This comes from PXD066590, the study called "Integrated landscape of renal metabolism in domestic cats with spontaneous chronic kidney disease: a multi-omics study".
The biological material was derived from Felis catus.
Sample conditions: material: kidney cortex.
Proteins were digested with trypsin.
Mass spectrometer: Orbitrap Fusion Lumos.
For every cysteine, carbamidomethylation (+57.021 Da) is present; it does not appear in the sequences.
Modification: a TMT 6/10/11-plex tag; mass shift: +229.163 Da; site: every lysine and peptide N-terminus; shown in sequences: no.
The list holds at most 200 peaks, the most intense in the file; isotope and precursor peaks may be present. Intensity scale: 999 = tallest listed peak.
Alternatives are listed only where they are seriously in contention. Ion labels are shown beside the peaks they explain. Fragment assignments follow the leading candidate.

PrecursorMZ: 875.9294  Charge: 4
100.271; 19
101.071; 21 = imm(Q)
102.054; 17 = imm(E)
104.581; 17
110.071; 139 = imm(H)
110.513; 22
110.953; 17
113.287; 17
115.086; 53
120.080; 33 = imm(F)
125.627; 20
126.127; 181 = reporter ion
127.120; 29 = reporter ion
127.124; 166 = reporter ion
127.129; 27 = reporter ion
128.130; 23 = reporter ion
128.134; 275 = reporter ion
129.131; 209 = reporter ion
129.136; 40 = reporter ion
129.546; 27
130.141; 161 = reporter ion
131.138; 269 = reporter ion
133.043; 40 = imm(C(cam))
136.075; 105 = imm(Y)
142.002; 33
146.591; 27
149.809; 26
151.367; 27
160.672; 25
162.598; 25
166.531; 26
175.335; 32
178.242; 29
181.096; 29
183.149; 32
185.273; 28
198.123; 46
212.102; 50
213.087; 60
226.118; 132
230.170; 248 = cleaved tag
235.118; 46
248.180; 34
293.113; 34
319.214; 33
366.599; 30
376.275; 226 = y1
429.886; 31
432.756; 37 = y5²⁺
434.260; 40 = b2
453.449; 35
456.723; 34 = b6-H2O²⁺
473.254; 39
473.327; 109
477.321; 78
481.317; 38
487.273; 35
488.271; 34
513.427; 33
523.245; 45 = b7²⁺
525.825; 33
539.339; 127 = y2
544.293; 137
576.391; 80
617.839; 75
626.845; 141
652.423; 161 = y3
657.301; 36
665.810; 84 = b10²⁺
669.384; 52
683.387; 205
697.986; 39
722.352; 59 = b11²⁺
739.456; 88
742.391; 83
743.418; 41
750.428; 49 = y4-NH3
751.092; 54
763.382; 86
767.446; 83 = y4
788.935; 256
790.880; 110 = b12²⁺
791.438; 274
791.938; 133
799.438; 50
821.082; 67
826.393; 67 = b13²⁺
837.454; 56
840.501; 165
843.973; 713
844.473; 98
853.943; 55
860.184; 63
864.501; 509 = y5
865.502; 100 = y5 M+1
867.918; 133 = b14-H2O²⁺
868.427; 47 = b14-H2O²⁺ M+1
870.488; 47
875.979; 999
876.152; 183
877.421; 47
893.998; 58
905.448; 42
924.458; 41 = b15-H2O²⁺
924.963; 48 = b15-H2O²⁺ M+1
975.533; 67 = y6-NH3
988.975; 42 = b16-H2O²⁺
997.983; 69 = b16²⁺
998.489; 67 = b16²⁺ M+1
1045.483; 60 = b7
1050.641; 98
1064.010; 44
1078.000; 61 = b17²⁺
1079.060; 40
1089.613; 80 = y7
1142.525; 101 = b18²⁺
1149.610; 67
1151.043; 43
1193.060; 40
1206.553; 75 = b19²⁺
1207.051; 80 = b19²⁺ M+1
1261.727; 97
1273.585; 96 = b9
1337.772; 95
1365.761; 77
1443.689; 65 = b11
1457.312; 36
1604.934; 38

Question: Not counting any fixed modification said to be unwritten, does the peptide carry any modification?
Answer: No, none.

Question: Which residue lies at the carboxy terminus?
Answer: That is lysine (K).

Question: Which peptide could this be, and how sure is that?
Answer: {"GFHTEEDIDGLHATIECEQPQPDLYK": "99%"}

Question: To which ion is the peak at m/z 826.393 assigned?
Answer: That peak, m/z 826.393, is b13²⁺: the first 13 residues (GFHTEEDIDGLHA), charge 2+.

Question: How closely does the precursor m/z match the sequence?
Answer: With a calculated m/z of 875.9316, the error comes to -2.5 ppm.

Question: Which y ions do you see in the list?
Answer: y1, y2, y3, y4, y5 and y7.